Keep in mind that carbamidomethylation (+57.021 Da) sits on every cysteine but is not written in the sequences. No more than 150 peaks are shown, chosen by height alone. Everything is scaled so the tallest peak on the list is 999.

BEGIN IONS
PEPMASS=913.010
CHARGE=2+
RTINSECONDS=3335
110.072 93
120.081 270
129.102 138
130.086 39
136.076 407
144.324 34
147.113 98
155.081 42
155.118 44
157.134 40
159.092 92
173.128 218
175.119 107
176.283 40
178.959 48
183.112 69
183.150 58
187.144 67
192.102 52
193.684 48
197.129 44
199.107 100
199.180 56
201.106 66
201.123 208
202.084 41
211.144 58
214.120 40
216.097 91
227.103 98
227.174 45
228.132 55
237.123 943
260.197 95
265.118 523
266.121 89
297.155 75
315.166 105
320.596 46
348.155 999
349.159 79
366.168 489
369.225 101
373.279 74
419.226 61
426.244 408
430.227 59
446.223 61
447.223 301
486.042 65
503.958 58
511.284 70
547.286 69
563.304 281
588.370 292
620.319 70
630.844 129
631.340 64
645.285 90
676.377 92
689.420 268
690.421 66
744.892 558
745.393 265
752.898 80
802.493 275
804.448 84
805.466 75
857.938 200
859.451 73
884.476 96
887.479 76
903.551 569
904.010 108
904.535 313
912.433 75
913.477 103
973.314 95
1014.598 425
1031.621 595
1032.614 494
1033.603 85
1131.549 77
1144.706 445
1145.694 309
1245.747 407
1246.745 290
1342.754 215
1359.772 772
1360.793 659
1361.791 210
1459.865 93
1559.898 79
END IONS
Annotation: 348.155 [b3-H2O], 237.123 [a2], 1359.772 [y12], 1031.621 [y9], 903.551 [y8], 265.118 [b2], 366.168 [b3], 1144.706 [y10], 1014.598 [y9-NH3], 1245.747 [y11], 136.076 [immonium Y], 447.223 [b4-H2O], 588.370 [y5], 1246.745 [y11 isotope], 802.493 [y7], 689.420 [y6], 173.128 [int TV-CO], 1342.754 [y12-NH3], 201.123 [int TV], 129.102 [y1-H2O], 904.010 [precursor-NH3 2+], 315.166 [int TVN], 147.113 [y1], 260.197 [y2], 216.097 [int NT], 266.121 [b2 isotope], 1559.898 [y14], 349.159 [b3-H2O isotope], 297.155 [int TVN-H2O], 373.279 [y3], 183.112 [int TV-H2O], 690.421 [y6 isotope], 430.227 [int LTSQ], 199.180 [int LL-CO], 227.174 [int LL], 214.120 [int VN], 130.086 [y1-NH3]
Candidate peptides:
1) TYTVNTLQTLTSQLLK selected as M+1, 0.90
Theoretical neutral mass: 1823.0040 Da; Matched intensity: 58%; Backbone bonds with an ion: 13 of 15; Source protein: Conserved oligomeric Golgi complex subunit 3 (COG3, Q96JB2); Taxon: Homo sapiens; Observed mass: 1824.005 Da (M+1 peak); Order not shown by the fragments: T1-Y2, S12-Q13

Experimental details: Sample organism: Homo sapiens. Cleavage enzyme: trypsin. The technique used to fragment the peptides was HCD.